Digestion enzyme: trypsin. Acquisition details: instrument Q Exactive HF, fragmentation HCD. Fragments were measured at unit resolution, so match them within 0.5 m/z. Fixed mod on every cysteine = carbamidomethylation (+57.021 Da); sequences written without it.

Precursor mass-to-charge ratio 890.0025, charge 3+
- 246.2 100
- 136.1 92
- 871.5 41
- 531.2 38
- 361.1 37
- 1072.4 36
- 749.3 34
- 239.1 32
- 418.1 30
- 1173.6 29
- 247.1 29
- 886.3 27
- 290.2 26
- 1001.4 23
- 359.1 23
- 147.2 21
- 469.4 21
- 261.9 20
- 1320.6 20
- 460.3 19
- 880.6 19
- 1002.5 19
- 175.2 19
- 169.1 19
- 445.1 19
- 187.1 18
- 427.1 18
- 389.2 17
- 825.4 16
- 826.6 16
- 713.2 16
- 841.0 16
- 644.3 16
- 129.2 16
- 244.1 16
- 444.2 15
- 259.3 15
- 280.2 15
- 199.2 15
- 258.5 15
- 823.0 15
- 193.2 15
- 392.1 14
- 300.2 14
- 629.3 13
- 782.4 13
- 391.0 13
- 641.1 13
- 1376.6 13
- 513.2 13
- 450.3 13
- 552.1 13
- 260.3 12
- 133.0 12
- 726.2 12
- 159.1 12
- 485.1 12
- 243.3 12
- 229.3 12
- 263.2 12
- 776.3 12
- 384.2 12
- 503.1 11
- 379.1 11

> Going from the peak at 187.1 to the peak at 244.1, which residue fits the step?
The spacing of 57.0 matches glycine (G), whose residue mass is 57.0.

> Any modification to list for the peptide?
The answer is no.

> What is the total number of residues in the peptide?
Residue count: 22.

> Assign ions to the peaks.
y1 at 175.2, y2 at 246.2, y3 at 361.1, y4 at 460.3, y6 at 749.3, y7 at 886.3, y9 at 1072.4, y10 at 1173.6, y11 at 1320.6, b2 at 187.1, b3 at 244.1, b2-H2O at 169.1, b4-H2O at 389.2, a2 at 159.1, a4 at 379.1, imm. Y at 136.1

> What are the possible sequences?
#1 EGGYTCECFEDFTGEHCEVDAR	99%

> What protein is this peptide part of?
Cadherin EGF LAG seven-pass G-type receptor 1 (CELSR1, Q9NYQ6), residues 1382 to 1403.

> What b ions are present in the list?
b2 and b3.

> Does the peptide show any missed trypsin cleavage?
Missed cleavages: none.